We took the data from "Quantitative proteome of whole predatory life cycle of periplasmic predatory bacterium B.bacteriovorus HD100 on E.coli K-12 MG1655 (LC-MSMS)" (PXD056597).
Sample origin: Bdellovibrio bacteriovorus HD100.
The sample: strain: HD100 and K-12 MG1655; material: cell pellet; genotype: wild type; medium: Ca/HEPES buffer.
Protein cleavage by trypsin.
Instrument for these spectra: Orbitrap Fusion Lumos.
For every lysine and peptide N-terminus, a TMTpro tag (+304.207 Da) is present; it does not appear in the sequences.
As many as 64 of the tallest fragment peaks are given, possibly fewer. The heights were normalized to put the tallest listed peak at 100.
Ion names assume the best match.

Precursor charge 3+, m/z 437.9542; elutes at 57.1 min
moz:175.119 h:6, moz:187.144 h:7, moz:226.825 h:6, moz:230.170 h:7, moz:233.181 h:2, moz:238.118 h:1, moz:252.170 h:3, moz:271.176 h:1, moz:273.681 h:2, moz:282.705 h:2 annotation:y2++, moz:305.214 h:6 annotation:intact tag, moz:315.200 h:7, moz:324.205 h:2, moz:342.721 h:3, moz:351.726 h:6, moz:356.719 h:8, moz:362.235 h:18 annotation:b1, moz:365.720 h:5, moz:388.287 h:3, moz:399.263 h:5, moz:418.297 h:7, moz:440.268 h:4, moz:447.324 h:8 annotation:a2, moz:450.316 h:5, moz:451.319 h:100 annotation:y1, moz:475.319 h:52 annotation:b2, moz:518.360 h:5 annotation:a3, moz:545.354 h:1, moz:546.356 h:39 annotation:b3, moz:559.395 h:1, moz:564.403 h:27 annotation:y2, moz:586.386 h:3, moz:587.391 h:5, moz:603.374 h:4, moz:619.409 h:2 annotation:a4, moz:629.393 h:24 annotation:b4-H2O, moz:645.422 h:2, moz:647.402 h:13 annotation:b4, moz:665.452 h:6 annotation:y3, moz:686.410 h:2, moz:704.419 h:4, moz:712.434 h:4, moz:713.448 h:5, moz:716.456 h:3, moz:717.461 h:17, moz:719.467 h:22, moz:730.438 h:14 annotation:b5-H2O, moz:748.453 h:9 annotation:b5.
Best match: GLATTIK
How sure: 99%
Molecular formula: C47[13C]14H108N10[15N]4O16
Matched intensity: 67%
Cleavages seen: 6 of 6
Protein match: DNA-directed RNA polymerase subunit beta' (rpoC, Q6MJ10)
Location: 389-395
Taxon: Bdellovibrio bacteriovorus
Observed mass: 1310.841 Da